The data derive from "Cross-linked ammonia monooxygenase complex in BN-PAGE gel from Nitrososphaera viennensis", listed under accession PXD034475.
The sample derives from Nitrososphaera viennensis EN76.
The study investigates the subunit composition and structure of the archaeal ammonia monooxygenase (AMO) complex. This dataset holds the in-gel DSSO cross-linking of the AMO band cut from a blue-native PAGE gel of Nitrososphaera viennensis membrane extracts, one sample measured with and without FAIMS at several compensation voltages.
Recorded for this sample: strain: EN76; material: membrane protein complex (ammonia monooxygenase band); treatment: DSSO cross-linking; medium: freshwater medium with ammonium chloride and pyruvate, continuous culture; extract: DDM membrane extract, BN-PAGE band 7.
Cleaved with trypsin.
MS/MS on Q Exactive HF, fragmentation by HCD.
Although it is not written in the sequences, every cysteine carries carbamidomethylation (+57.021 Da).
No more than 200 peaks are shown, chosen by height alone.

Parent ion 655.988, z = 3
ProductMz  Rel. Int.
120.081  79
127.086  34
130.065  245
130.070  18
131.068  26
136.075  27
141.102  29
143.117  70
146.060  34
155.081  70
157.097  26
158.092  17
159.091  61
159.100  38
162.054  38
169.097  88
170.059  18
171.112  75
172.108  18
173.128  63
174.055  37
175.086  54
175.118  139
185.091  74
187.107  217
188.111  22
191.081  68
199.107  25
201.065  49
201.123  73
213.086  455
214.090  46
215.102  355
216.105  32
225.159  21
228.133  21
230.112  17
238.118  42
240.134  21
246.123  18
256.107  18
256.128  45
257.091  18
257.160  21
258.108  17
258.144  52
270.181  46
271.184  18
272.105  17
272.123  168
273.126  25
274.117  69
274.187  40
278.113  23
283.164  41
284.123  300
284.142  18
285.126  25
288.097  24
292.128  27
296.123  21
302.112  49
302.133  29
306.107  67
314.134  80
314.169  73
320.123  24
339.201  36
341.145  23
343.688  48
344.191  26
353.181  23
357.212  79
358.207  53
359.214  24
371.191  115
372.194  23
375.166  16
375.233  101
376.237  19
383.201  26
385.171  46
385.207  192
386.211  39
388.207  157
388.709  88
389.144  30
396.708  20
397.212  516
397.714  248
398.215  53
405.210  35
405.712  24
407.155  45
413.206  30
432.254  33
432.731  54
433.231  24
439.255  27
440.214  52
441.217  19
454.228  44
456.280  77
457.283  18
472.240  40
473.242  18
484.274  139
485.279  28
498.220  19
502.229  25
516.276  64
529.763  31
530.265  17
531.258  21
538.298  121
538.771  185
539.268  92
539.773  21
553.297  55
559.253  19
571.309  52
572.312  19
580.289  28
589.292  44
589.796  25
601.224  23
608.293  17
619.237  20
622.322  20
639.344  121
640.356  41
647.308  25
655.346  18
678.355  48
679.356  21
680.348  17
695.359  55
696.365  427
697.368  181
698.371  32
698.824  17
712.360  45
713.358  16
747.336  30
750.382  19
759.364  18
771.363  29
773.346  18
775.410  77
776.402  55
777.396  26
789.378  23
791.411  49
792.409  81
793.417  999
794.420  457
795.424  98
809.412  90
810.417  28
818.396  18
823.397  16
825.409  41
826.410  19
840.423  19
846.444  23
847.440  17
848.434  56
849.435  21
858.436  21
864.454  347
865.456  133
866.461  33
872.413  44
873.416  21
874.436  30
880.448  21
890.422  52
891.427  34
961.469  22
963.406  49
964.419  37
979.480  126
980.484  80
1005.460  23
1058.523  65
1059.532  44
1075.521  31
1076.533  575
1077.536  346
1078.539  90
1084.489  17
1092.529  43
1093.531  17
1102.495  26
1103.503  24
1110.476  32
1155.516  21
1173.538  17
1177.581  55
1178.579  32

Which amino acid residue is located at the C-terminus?
Arginine, R.

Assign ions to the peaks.
175.118 y1 | 274.187 y2 | 375.233 y3 | 538.298 y4 | 639.344 y5 | 696.365 y6 | 793.417 y7 | 397.212 y7++ | 864.454 y8 | 432.731 y8++ | 979.480 y9 | 1076.533 y10 | 538.771 y10++ | 1177.581 y11 | 589.292 y11++ | 215.102 b2 | 314.169 b3 | 371.191 b4 | 484.274 b5 | 571.309 b6 | 789.378 b7 | 890.422 b8 | 1102.495 b10 | 1173.538 b11 | 158.092 y1-NH3 | 257.160 y2-NH3 | 358.207 y3-NH3 | 622.322 y5-NH3 | 678.355 y6-H2O | 775.410 y7-H2O | 388.207 y7-H2O++ | 846.444 y8-H2O | 961.469 y9-H2O | 1058.523 y10-H2O | 529.763 y10-H2O++ | 580.289 y11-H2O++ | 353.181 b4-H2O | 553.297 b6-H2O | 771.363 b7-H2O | 872.413 b8-H2O | 1084.489 b10-H2O | 187.107 a2 | 456.280 a5 | 127.086 int PG-CO | 141.102 int AP-CO | 143.117 int GL-CO | 155.081 int PG | 157.097 int VG | 169.097 int AP | 171.112 int GL | 173.128 int LS-CO | 185.091 int PD-CO | 199.107 int TP | 201.123 int LS | 213.086 int PD | 238.118 int PGT-H2O | 240.134 int GLS-H2O | 256.128 int PGT | 258.144 int GLS | 270.181 int VGL | 272.123 int DVG | 278.113 int SW[Dioxidation]-CO | 284.123 int PDA | 288.097 int SW[Dioxidation]-H2O | 292.128 int W[Dioxidation]T-CO | 296.123 int TPD-H2O | 302.112 int W[Dioxidation]T-H2O | 306.107 int SW[Dioxidation] | 314.134 int TPD | 320.123 int W[Dioxidation]T | 341.145 int DAPG | 357.212 int VGLS | 385.171 int TPDA | 385.207 int DVGL | 389.144 int SW[Dioxidation]T-H2O | 407.155 int SW[Dioxidation]T | 136.075 imm Y | 159.091 imm W | 188.111 a2 isotope | 214.090 int PD isotope | 216.105 b2 isotope | 271.184 int VGL isotope | 273.126 int DVG isotope | 285.126 int PDA isotope | 359.214 y3-NH3 isotope | 372.194 b4 isotope | 376.237 y3 isotope | 386.211 int DVGL isotope | 388.709 y7-H2O++ isotope | 397.714 y7++ isotope | 398.215 y7++ 2nd isotope | 433.231 y8++ isotope | 457.283 a5 isotope | 485.279 b5 isotope | 530.265 y10-H2O++ isotope | 539.268 y10++ isotope | 539.773 y10++ 2nd isotope | 572.312 b6 isotope | 589.796 y11++ isotope | 679.356 y6-H2O isotope | 697.368 y6 isotope | 698.371 y6 2nd isotope | 794.420 y7 isotope | 795.424 y7 2nd isotope | 847.440 y8-H2O isotope | 865.456 y8 isotope | 866.461 y8 2nd isotope | 873.416 b8-H2O isotope | 891.427 b8 isotope | 980.484 y9 isotope | 1059.532 y10-H2O isotope | 1077.536 y10 isotope | 1078.539 y10 2nd isotope | 1103.503 b10 isotope | 1178.579 y11 isotope

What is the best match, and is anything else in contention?
VDVGLSW[Dioxidation]TPDAPGTYTVR (confidence 90%)

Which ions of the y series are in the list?
y1, y2, y3, y4, y5, y6, y7, y8, y9, y10 and y11.